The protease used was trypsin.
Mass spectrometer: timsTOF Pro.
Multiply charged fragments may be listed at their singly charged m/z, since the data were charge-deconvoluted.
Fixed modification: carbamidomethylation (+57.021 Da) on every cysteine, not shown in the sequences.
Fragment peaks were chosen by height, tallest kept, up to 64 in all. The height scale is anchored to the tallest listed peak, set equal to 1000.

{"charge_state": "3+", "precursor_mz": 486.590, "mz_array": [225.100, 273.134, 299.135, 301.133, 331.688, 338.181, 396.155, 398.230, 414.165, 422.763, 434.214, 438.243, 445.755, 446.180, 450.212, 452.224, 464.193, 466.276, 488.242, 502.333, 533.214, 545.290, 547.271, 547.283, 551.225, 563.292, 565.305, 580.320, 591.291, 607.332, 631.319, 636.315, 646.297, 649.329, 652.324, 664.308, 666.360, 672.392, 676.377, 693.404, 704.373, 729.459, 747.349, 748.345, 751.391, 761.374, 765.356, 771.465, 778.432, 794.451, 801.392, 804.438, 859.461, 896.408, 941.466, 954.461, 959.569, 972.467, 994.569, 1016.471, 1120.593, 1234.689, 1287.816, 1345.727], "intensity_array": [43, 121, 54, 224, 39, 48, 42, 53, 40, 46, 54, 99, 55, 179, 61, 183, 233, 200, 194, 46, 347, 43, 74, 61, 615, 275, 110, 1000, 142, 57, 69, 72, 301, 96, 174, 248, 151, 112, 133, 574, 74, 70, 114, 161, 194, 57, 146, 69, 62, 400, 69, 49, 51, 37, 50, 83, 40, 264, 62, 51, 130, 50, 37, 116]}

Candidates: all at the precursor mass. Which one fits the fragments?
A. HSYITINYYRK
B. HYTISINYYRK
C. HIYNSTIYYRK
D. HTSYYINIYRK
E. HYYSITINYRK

Choose E, HYYSITINYRK. b and y ion matches: 2 for A, 2 for B, 1 for C, 3 for D and 10 for E.

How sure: 0.99
Labelled peaks: {"466.276": "y3", "580.320": "y4", "693.404": "y5", "794.451": "y6", "994.569": "y8", "301.133": "b2", "464.193": "b3", "551.225": "b4", "664.308": "b5", "765.356": "b6", "563.292": "y4-NH3", "676.377": "y5-NH3", "445.755": "y7-NH3++", "446.180": "b3-H2O", "533.214": "b4-H2O", "646.297": "b5-H2O", "747.349": "b6-H2O", "273.134": "a2", "636.315": "a5", "396.155": "int YYS-H2O", "414.165": "int YYS", "434.214": "int NYR"}